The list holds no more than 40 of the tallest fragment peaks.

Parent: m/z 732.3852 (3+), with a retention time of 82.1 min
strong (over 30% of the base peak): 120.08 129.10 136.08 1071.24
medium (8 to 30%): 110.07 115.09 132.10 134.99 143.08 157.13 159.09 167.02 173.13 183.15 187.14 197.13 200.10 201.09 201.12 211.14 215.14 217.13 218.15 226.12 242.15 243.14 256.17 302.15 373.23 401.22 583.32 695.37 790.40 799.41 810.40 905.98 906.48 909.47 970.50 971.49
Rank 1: AALETIQNMSKVVDSLYNKA
Confidence: probable
Also possible: none found
Calculated monoisotopic mass: 2194.1304 Da
Precursor error: +1.5 ppm
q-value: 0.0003
Taxon: Homo sapiens
Identified fragments: 218.15 y2 +KA, 695.37 y6, 810.40 y7 +D, 909.47 y8 +V, 905.98 y16(2+), 970.50 y17(2+) +E, 143.08 b2 +AA, 256.17 b3 +L, 201.12 y2-NH3, 790.40 y14-NH3(2+), 115.09 a2, 136.08 imm. Y, 906.48 y16(2+) iso1

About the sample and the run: The study's record names Escherichia coli and Homo sapiens. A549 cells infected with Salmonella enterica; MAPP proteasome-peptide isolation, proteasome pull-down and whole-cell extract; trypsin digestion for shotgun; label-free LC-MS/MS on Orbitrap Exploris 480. Conditions of this sample: strain: A549; material: cells. The peptides were measured without protease digestion. For these measurements the instrument was Orbitrap Exploris 480 and fragmentation was done by HCD.